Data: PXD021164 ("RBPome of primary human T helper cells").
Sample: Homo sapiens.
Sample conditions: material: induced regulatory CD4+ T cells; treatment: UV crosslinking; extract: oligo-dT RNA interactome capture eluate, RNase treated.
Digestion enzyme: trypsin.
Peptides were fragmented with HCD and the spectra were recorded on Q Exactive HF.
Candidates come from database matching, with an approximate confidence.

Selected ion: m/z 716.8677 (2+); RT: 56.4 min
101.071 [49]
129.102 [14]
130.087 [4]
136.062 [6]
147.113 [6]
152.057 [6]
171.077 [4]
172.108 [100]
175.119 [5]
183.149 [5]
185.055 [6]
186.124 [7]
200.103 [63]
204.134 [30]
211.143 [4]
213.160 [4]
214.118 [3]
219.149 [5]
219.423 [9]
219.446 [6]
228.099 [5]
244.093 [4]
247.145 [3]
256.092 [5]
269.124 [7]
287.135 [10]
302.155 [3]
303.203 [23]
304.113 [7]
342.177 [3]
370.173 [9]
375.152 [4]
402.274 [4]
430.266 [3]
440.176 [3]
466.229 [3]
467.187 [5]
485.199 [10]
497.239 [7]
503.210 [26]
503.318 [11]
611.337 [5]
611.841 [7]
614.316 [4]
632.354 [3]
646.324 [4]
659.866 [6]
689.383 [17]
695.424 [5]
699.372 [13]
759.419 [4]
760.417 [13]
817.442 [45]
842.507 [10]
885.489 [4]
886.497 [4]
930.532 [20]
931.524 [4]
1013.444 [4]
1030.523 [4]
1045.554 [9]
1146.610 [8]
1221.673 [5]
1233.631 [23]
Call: [Carbamidomethyl]-AASTDLGAGETVVGK (moderate)
Precursor neutral mass: 1431.721 Da
Ions assigned: [(147.113, "y(1)"), (204.134, "y(2)"), (303.203, "y(3)"), (402.274, "y(4)"), (503.318, "y(5)"), (632.354, "y(6)"), (689.383, "y(7)"), (760.417, "y(8)"), (817.442, "y(9)"), (930.532, "y(10)"), (1045.554, "y(11)"), (1146.610, "y(12)"), (1233.631, "y(13)"), (200.103, "b(2)"), (287.135, "b(3)"), (503.210, "b(5)"), (129.102, "y(1)-H2O"), (130.087, "y(1)-NH3"), (186.124, "y(2)-H2O"), (269.124, "b(3)-H2O"), (370.173, "b(4)-H2O"), (485.199, "b(5)-H2O"), (1013.444, "b(11)-H2O"), (101.071, "a(1)"), (172.108, "a(2)"), (304.113, "int STD"), (375.152, "int ASTD")]